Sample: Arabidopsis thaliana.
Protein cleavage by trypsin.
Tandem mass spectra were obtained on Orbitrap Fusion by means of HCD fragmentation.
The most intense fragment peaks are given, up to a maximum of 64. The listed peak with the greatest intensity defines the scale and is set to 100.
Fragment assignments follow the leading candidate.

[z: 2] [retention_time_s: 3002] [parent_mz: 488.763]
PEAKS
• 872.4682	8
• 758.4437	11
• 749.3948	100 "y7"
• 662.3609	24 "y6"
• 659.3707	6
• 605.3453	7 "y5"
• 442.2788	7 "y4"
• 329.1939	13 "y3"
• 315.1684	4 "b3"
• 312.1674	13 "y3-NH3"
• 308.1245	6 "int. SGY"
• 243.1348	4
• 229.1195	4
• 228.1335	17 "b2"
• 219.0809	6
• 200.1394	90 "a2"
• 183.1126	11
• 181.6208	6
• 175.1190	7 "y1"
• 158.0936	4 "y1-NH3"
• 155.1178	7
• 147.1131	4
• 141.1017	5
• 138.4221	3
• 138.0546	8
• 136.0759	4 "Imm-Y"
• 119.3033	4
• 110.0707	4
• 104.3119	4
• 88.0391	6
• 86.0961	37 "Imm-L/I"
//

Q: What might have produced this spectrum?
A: {"NISGYLPGR": "99%"}

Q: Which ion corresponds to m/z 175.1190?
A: The peak at m/z 175.1190 is y1: the last residue (R), charge 1+.

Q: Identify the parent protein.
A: 6-phosphofructo-2-kinase/fructose-2,6-bisphosphatase (FKFBP, Q9MB58), residues 530 to 538 (other genes whose proteins hold it: 2).

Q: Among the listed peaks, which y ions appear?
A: y1, y3, y4, y5, y6 and y7.